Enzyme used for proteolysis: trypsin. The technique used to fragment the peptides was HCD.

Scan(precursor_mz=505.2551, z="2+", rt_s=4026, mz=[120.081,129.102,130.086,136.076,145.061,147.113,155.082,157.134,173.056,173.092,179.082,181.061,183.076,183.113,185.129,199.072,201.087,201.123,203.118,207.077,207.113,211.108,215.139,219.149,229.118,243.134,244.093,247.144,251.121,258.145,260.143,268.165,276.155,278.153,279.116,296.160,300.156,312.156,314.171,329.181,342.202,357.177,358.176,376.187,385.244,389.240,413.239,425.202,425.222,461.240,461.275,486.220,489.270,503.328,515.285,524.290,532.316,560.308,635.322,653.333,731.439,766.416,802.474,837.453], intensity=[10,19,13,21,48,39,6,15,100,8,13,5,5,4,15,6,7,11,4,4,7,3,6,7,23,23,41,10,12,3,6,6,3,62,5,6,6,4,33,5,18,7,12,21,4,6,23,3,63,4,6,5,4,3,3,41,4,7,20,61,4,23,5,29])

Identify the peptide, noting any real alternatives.
[Carbamyl]-EAIEVFMK
Estimated confidence: 99%
Also possible: none found

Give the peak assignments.
120.081 = F immonium, 129.102 = y1-H2O, 130.086 = y1-NH3, 145.061 = a1, 147.113 = y1, 157.134 = internal AI-CO, 173.056 = b1, 185.129 = internal AI, 201.123 = internal EV-CO, 211.108 = internal EV-H2O, 215.139 = internal IE-CO, 219.149 = internal VF-CO, 229.118 = internal EV, 243.134 = internal IE, 244.093 = b2, 247.144 = internal VF, 251.121 = internal FM-CO, 260.143 = y2-H2O, 278.153 = y2, 279.116 = internal FM, 296.160 = internal AIE-H2O, 314.171 = internal AIE, 329.181 = a3, 342.202 = internal IEV, 357.177 = b3, 358.176 = internal EVF-H2O, 376.187 = internal EVF, 413.239 = internal AIEV, 425.222 = y3, 486.220 = b4, 489.270 = internal IEVF, 524.290 = y4, 635.322 = y5-H2O, 653.333 = y5, 766.416 = y6, 837.453 = y7